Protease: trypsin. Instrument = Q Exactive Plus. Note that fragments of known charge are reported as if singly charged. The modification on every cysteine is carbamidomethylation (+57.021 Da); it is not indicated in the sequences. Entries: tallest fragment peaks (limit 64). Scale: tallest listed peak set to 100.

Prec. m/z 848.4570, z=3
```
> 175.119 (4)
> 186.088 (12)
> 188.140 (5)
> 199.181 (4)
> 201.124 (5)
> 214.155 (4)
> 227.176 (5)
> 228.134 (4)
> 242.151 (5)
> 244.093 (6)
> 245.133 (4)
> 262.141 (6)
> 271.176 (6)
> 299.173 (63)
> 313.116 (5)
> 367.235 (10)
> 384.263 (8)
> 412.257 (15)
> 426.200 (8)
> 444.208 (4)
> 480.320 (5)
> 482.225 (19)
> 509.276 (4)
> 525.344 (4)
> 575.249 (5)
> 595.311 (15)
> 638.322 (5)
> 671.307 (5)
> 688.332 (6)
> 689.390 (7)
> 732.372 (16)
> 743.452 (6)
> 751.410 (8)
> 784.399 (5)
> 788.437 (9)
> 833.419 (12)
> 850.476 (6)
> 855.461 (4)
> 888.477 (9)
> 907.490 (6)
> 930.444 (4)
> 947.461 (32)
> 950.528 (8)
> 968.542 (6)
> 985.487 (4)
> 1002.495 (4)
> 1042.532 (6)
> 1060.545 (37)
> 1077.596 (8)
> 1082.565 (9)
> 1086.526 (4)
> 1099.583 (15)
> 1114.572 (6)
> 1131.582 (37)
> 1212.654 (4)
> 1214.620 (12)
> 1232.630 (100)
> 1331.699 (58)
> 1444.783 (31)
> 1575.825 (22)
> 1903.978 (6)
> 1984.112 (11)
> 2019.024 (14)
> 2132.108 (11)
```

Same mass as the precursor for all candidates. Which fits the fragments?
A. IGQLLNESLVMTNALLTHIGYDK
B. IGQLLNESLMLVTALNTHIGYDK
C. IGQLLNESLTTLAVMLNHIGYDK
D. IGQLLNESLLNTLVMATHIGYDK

Option: B; peptide: IGQLLNESLMLVTALNTHIGYDK.

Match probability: 0.99
Annotation:
m/z 262.14: y(2)
m/z 482.23: y(4)
m/z 595.31: y(5)
m/z 732.37: y(6)
m/z 833.42: y(7)
m/z 947.46: y(8)
m/z 1060.55: y(9)
m/z 1131.58: y(10)
m/z 1232.63: y(11)
m/z 1331.70: y(12)
m/z 1444.78: y(13)
m/z 1575.83: y(14)
m/z 888.48: y(16)^2
m/z 2019.02: y(18)
m/z 2132.11: y(19)
m/z 299.17: b(3)
m/z 412.26: b(4)
m/z 525.34: b(5)
m/z 855.46: b(8)
m/z 968.54: b(9)
m/z 1099.58: b(10)
m/z 1042.53: y(9)-H2O
m/z 1214.62: y(11)-H2O
m/z 950.53: b(9)-H2O
m/z 1082.57: b(10)-NH3
m/z 271.18: a(3)
m/z 384.26: a(4)
m/z 186.09: int. GQ
m/z 199.18: int. LL-CO
m/z 201.12: int. SL
m/z 214.16: int. QL-CO
m/z 227.18: int. LL
m/z 228.13: int. LN
m/z 242.15: int. QL
m/z 244.09: int. NE
m/z 245.13: int. LM
m/z 444.21: int. LNES